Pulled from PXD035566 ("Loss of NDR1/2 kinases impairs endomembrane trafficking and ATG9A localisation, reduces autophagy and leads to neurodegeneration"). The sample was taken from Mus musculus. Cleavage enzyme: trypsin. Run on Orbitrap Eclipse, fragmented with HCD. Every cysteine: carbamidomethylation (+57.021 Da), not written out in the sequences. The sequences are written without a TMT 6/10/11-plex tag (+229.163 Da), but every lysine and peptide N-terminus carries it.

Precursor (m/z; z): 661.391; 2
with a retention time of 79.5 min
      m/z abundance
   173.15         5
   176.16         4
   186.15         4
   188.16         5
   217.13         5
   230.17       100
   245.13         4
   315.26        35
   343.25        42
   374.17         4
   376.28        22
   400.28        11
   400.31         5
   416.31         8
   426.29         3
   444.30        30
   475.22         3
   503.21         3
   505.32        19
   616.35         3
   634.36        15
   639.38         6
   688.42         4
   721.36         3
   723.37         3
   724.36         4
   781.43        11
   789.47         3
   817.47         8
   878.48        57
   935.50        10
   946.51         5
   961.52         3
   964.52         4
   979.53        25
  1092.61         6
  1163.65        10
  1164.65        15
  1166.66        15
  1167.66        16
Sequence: ITPFEEK
Confidence: very strong, 99%
Next best: none
PTMs: only the fixed ones
Chemical formula: C56[13C]8H102N10[15N]2O17
Backbone bonds with an ion: 6 of 6
Taxon: Mus musculus
Neutral mass: 1320.767 Da
Peak annotations: y1 at 376.28, y2 at 505.32, y3 at 634.36, y4 at 781.43, y5 at 878.48, y6 at 979.53, b1 at 343.25, b2 at 444.30, b4 at 688.42, b5 at 817.47, b6 at 946.51, y3-H2O at 616.35, y6-H2O at 961.52, b2-H2O at 426.29, a1 at 315.26, a2 at 416.31, a5 at 789.47, internal PF-CO at 217.13, internal PF at 245.13, internal PFE at 374.17, internal TPFE at 475.22, internal PFEE at 503.21, intact tag at 230.17